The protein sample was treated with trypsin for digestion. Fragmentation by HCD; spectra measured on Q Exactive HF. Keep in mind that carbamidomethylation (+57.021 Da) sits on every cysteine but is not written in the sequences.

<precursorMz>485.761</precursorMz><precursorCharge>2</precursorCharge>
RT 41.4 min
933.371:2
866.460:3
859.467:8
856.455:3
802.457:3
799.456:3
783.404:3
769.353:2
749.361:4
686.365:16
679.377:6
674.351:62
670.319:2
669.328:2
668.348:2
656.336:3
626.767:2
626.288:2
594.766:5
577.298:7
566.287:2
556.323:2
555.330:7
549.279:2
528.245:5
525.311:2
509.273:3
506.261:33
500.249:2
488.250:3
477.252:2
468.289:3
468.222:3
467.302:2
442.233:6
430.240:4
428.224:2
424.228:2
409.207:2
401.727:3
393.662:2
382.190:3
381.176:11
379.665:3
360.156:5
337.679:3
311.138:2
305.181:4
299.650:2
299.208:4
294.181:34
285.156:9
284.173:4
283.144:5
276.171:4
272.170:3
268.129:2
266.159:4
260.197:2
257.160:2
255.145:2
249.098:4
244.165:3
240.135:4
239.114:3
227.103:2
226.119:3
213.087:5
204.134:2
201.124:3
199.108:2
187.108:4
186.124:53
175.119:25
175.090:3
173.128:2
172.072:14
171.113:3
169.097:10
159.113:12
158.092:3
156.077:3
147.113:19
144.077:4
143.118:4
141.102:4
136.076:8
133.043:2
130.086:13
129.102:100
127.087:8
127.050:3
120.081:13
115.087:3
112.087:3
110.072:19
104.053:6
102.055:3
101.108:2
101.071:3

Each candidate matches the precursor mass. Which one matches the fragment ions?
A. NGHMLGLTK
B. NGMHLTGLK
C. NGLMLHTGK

Answer C: NGLMLHTGK.

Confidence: confident
Marked peaks: imm. K (101.108), imm. M (104.053), imm. H (110.072), y1-H2O (129.102), y1-NH3 (130.086), a2 (144.077), y1 (147.113), b2 (172.072), y2-H2O (186.124), y2-NH3 (187.108), y2 (204.134), a3 (257.160), b3-NH3 (268.129), b3 (285.156), y3 (305.181), y4-H2O (424.228), y4 (442.233), prec-NH3++ (477.252), y5 (555.330), y6-H2O (668.348), y6-NH3 (669.328), y6 (686.365), y7 (799.456), y8 (856.455)